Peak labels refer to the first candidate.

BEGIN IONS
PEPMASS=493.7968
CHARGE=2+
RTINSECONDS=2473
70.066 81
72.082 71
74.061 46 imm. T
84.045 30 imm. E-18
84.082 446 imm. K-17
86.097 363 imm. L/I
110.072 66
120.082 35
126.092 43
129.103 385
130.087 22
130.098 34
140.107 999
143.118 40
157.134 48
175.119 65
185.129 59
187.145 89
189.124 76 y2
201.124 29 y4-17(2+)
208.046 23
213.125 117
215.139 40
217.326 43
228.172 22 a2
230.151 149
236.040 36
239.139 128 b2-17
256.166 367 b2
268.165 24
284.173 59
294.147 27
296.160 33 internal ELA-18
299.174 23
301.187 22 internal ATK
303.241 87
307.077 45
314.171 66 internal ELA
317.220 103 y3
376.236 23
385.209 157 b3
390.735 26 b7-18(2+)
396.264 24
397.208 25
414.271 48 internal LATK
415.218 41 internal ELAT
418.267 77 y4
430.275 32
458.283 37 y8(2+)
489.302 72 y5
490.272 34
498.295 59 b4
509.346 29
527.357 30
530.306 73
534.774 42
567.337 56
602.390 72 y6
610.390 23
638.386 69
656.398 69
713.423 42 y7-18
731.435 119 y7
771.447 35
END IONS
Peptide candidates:
#1 AK(prop)ELATKLG | 0.90
PTMs: propionylation on K2
Elemental formula: C44H79N11O14
From protein: Large ribosomal subunit protein eL8 (RPL7A, P62424)
Residues: 258-266
Species: Homo sapiens
Residues the ladder does not order: L8-G9

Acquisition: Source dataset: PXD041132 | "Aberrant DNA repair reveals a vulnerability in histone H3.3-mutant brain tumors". Species: Homo sapiens. Recorded for this sample: run type: blank. Digestion was done with trypsin. Spectra from Q Exactive HF, fragmentation method HCD.